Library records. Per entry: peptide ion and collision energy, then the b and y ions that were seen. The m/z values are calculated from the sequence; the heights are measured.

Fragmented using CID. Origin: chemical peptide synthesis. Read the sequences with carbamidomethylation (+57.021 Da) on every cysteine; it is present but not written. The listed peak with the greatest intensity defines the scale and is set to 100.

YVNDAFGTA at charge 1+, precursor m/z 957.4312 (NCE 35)
377.18  5 b3+ / 466.23  3 y5+ / 492.21  10 b4+ / 563.25  27 b5+ / 581.26  2 y6+ / 695.30  10 y7+
710.31  63 b6+ / 767.34  24 b7+ / 868.38  100 b8+

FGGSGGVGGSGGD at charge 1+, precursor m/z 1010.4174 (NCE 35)
349.15  4 b4+ / 392.14  8 y5+ / 406.17  2 b5+ / 449.16  18 y6+ / 463.19  2 b6+ / 548.23  8 y7+
562.26  27 b7+ / 605.25  30 y8+ / 619.28  9 b8+ / 662.27  65 y9+ / 676.30  3 b9+ / 749.31  36 y10+
763.34  13 b10+ / 806.33  100 y11+ / 820.36  21 b11+ / 863.35  29 y12+

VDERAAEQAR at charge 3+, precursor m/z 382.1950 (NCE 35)
175.12  1 y1+ / 187.61  5 y3++ / 215.10  8 b2+ / 246.16  3 y2+ / 321.66  2 b6++ / 344.15  1 b3+
374.21  9 y3+ / 401.22  4 y7++ / 450.21  1 b8++ / 465.74  44 y8++ / 485.73  1 b9++ / 503.26  6 y4+
523.25  100 y9++ / 642.32  1 b6+

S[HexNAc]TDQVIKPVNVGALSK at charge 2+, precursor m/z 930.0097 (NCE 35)
347.23  5 y3+ / 418.27  2 y4+ / 475.29  9 y5+ / 507.19  2 b3+ / 563.35  1 y11++ / 574.36  4 y6+
635.25  1 b4+ / 676.92  44 y13++ / 688.40  6 y7+ / 734.32  19 b5+ / 787.47  1 y8+ / 813.44  4 b14++
847.40  1 b6+ / 884.52  100 y9+ / 1012.61  52 y10+ / 1125.70  43 y11+ / 1224.77  9 y12+ / 1285.66  2 b10+
1352.83  4 y13+ / 1384.73  2 b11+ / 1467.85  1 y14+ / 1512.79  1 b13+ / 1625.87  4 b14+

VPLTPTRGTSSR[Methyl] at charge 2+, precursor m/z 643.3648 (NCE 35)
189.13  18 y1+ / 197.13  10 b2+ / 276.17  7 y2+ / 310.21  15 b3+ / 339.19  7 y6++ / 363.20  6 y3+
383.23  20 b7++ / 411.26  30 b4+ / 438.24  26 y8++ / 464.25  6 y4+ / 488.76  46 y9++ / 505.79  6 b10++
508.31  3 b5+ / 521.27  58 y5+ / 545.30  20 y10++ / 549.30  7 b11++ / 593.83  100 y11++ / 609.36  9 b6+
677.37  2 y6+ / 765.46  21 b7+ / 778.42  4 y7+ / 822.48  10 b8+ / 875.47  26 y8+ / 923.53  7 b9+
976.52  13 y9+ / 1010.56  9 b10+ / 1089.60  6 y10+ / 1097.59  70 b11+ / 1186.65  3 y11+

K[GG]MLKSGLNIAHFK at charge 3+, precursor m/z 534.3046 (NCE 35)
244.14  5 b3++ / 294.18  24 y2+ / 308.18  5 y5++ / 351.70  2 b5++ / 365.21  15 y6++ / 374.19  25 b2+
380.21  4 b6++ / 421.75  12 y7++ / 431.24  18 y3+ / 436.75  20 b7++ / 450.26  4 y8++ / 487.27  24 b3+
493.77  29 y9++ / 502.28  97 y4+ / 550.32  20 b9++ / 557.82  35 y10++ / 585.84  7 b10++ / 614.36  56 y11++
615.36  100 b4+ / 654.37  53 b11++ / 679.88  22 y12++ / 702.40  4 b5+ / 727.90  49 b12++ / 729.40  61 y6+
759.42  8 b6+ / 842.49  17 y7+ / 872.50  16 b7+ / 899.51  3 y8+ / 986.55  13 b8+ / 1099.63  1 b9+
1170.67  5 b10+

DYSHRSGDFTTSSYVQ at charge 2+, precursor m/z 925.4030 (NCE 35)
409.21  1 y3+ / 503.19  1 b4+ / 583.27  2 y5+ / 634.27  2 b11++ / 659.29  7 b5+ / 677.79  4 b12++
684.32  2 y6+ / 721.30  8 b13++ / 742.84  5 y13++ / 746.32  2 b6+ / 785.37  6 y7+ / 786.36  6 y14++
803.34  42 b7+ / 852.37  100 b15++ / 867.89  12 y15++ / 918.37  6 b8+ / 1065.44  8 b9+ / 1166.49  5 b10+
1191.52  2 y11+ / 1267.53  5 b11+ / 1347.62  4 y12+ / 1354.57  4 b12+ / 1441.60  4 b13+ / 1604.66  8 b14+
1703.73  4 b15+

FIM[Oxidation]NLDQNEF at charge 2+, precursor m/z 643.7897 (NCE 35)
261.16  2 b2+ / 295.13  2 y2+ / 408.20  6 b3+ / 409.17  8 y3+ / 522.24  5 b4+ / 537.23  12 y4+
635.32  100 b5+ / 652.26  7 y5+ / 750.35  11 b6+ / 765.34  6 y6+ / 878.41  11 b7+ / 879.38  7 y7+
992.45  3 b8+ / 1026.42  2 y8+ / 1121.49  11 b9+ / 1139.50  1 y9+

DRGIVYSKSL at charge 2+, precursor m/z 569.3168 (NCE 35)
219.13  16 y2+ / 272.14  3 b2+ / 329.16  3 b3+ / 347.23  7 y3+ / 348.70  1 y6++ / 433.75  1 y8++
434.26  11 y4+ / 442.24  15 b4+ / 460.25  11 b8++ / 503.77  100 b9++ / 511.80  50 y9++ / 541.31  51 b5+
597.32  12 y5+ / 696.39  5 y6+ / 704.37  73 b6+ / 791.40  84 b7+ / 809.48  3 y7+ / 866.50  3 y8+
919.50  74 b8+